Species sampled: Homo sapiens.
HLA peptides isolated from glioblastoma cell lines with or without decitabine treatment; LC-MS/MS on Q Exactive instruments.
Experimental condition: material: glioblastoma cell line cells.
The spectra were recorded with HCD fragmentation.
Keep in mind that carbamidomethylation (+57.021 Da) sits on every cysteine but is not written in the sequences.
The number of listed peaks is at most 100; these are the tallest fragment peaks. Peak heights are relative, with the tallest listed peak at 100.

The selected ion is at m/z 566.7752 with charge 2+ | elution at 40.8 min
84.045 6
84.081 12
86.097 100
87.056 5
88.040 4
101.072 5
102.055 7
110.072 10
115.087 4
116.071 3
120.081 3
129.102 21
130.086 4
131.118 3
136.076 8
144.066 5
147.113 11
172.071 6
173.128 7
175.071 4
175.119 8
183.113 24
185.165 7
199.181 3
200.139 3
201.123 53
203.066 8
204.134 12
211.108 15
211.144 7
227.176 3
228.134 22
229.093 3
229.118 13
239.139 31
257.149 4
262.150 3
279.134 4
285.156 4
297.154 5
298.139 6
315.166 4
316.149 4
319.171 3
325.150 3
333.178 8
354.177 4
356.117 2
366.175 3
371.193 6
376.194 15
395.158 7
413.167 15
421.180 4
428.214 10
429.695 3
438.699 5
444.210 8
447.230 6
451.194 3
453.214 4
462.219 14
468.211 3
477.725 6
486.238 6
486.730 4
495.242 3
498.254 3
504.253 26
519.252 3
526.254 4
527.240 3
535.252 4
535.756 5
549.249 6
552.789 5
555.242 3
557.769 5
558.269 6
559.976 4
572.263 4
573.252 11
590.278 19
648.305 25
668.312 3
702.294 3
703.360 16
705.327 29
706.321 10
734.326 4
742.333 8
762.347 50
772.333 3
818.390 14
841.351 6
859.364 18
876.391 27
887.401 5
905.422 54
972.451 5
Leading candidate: (ac)-TLNGGGSGAGGSR
Reliability: high, 99%
Modified residues: acetylation on the N-terminus; Error: +7.9 ppm; Source protein: GTP-binding protein RAD (RRAD, P55042); Taxon: Homo sapiens; Residues the ladder does not order: G6-S7
Ion assignments:
86.097 → imm. L/I
762.347 → y10
239.139 → b2-H2O
705.327 → y9
876.391 → y11
504.253 → y6
648.305 → y8
228.134 → internal-LN
859.364 → y11-NH3
376.194 → y4
428.214 → b4
175.119 → y1
371.193 → b3
447.230 → y5
558.269 → precursor-H2O(2+) 13C
172.071 → internal-NG
486.238 → y6-H2O
144.066 → b1
87.056 → imm. N
438.699 → y11(2+)
972.451 → y12-NH3
557.769 → precursor-H2O(2+)
285.156 → internal-LNG
486.730 → y12-NH3(2+)
257.149 → b2
495.242 → y12(2+)
229.093 → internal-NGG
429.695 → y11-H2O(2+)
468.211 → b5-NH3
262.150 → y2
200.139 → internal-LN-CO
319.171 → y3
116.071 → a1
Likely also present: EVSDLQEEGK [z=2] - y1 147.113, y2 204.134, b2 229.118, b3 316.149, y3 333.178, y4 462.219, y5 590.278, y6 703.360, y7 818.390, y8 905.422